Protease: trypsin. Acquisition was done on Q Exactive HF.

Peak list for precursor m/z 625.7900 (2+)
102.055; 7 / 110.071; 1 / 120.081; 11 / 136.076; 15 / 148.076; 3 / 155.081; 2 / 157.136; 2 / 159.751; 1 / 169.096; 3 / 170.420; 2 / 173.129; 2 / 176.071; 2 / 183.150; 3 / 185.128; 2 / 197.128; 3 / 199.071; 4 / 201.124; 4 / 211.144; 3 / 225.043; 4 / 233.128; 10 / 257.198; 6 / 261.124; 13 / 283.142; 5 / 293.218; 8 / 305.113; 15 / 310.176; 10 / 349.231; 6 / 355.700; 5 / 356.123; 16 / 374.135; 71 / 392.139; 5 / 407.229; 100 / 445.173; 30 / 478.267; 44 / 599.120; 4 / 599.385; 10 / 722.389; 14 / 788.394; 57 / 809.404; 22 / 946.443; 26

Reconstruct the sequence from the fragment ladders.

The precursor, m/z 625.7900 with charge state 2+, has neutral mass 1249.565 Da.

y ladder from the C-terminus, baseline water + proton = 19.018:
y2 310.176: +291.158 = a gap consistent with K + Y
y3 407.229: +97.053 = P
y4 478.267: +71.038 = A
y6 788.394: +310.127 = a gap consistent with F + Y
The last y ion falls 462.18 short of MH+, which corresponds to a stretch of undetermined residues

b series, read from the N-terminus, starting from a proton (1.007):
b1 176.071: +175.064 = F with the terminal +27.99
b2 305.113: +129.042 = E
b3 392.139: +87.026 = S

b 392.139 plus y 788.394 differs from the neutral mass plus two protons by 71.05 = A

What the steps support is (fo)-FESA<310.127>AP<291.158>; they leave the rest open.

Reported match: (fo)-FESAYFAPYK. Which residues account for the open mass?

YF accounts for the 310.127 gap (calc. 310.132).
YK accounts for the 291.158 gap (calc. 291.158).
Whole peptide: calculated 1249.566 Da, measured 1249.565.

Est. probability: 90%
Interpreted peaks: 407.23: y3, 374.14: b3-H2O, 788.39: y6, 478.27: y4, 445.17: b4-H2O, 305.11: b2, 136.08: imm. Y, 261.12: int. PY, 120.08: imm. F, 233.13: int. PY-CO, 310.18: y2, 102.06: imm. E, 392.14: b3, 148.08: a1, 169.10: int. AP, 176.07: b1